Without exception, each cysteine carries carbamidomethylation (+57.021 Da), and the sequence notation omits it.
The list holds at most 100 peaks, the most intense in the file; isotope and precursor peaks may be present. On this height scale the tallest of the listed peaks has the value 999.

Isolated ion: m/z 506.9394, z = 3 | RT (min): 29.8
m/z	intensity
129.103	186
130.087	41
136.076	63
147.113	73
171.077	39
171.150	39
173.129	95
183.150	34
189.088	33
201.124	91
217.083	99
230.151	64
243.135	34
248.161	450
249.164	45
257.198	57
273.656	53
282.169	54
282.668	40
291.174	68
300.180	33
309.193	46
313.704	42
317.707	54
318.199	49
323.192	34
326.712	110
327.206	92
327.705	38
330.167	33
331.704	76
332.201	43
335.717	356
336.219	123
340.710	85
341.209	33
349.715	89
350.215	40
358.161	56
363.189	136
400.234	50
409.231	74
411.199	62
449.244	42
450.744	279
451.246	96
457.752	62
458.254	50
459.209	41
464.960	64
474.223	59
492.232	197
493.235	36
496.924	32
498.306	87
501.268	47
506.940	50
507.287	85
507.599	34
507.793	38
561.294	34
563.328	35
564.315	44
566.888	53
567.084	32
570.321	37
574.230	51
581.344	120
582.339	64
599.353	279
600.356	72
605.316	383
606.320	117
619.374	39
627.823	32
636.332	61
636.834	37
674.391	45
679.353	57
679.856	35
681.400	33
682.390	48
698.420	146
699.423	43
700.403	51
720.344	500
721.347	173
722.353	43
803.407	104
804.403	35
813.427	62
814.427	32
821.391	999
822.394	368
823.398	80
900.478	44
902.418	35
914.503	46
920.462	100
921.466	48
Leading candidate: KKGPSTVTDLEDTK [very high, 99%]
Share of listed intensity explained: 68%; Bond coverage: 10 of 13; Protein: AP-2 complex subunit alpha-2 (AP2A2, O94973); Residues: 618-631; Taxon: Homo sapiens; Measured neutral mass: 1517.796 Da; Residues whose order the peaks leave open: G3-S5
Ion assignments: 129.103 b2++, 130.087 y1-NH3, 147.113 y1, 171.077 ST-H2O internal, 173.129 TV-CO internal, 189.088 ST internal, 201.124 TV internal, 217.083 TD internal, 230.151 y2-H2O, 243.135 LE internal, 248.161 y2, 249.164 y2 isotope, 257.198 b2, 291.174 b6-H2O++, 300.180 b6++, 330.167 TDL internal, 340.710 b7-H2O++, 341.209 b7-H2O++ isotope, 349.715 b7++, 350.215 b7++ isotope, 358.161 DLE internal, 363.189 y3, 400.234 b8++, 411.199 y7++, 449.244 b9-NH3++, 457.752 b9++, 458.254 b9++ isotope, 459.209 TDLE internal, 474.223 y4-H2O, 492.232 y4, 493.235 y4 isotope, 498.306 b5, 501.268 precursor-NH3+++, 506.940 precursor+++, 581.344 b6-H2O, 599.353 b6, 600.356 b6 isotope, 605.316 y5, 606.320 y5 isotope, 627.823 b12-NH3++, 636.332 b12++, 636.834 b12++ isotope, 681.400 b7-NH3, 698.420 b7, 699.423 b7 isotope, 720.344 y6, 721.347 y6 isotope, 722.353 y6 2nd isotope, 821.391 y7, 822.394 y7 isotope, 823.398 y7 2nd isotope, 914.503 b9, 920.462 y8, 921.466 y8 isotope

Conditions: In terms of species, the sample is from Homo sapiens. The sample was digested using trypsin. Dissociation method: HCD.